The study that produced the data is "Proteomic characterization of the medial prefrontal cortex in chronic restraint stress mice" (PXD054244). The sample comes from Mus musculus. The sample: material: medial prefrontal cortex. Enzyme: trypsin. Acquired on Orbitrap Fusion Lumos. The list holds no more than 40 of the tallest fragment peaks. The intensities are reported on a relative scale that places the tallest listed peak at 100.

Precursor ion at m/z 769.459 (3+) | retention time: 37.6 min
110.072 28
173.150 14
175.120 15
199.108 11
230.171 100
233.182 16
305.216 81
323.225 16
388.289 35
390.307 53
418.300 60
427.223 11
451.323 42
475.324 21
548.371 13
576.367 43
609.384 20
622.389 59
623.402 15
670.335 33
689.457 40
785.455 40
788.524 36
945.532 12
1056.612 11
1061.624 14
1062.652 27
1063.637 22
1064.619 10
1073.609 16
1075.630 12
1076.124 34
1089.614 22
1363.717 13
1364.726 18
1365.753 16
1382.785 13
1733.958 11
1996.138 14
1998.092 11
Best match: [TMTpro]-IGTLVGEDK[TMTpro]YGNK[TMTpro]
ID confidence: 0.99
Modifications: a TMTpro tag on the N-terminus, a TMTpro tag on K9 and a TMTpro tag on K13
Elemental formula: C85[13C]21H175N19[15N]6O30
Explained intensity: 50%
Cleavages seen: 9 of 12
Species: Mus musculus
Measured neutral mass: 2305.355 Da
Order not shown by the fragments: G6-D8, G11-N12
Peak identities: [(451.32, "y1+"), (622.39, "y3+"), (785.46, "y4+"), (609.38, "y5++"), (418.30, "b1+"), (475.32, "b2+"), (576.37, "b3+"), (689.46, "b4+"), (788.52, "b5+"), (1089.61, "b8+"), (390.31, "a1+"), (548.37, "a3+"), (1061.62, "a8+"), (305.22, "intact tag")]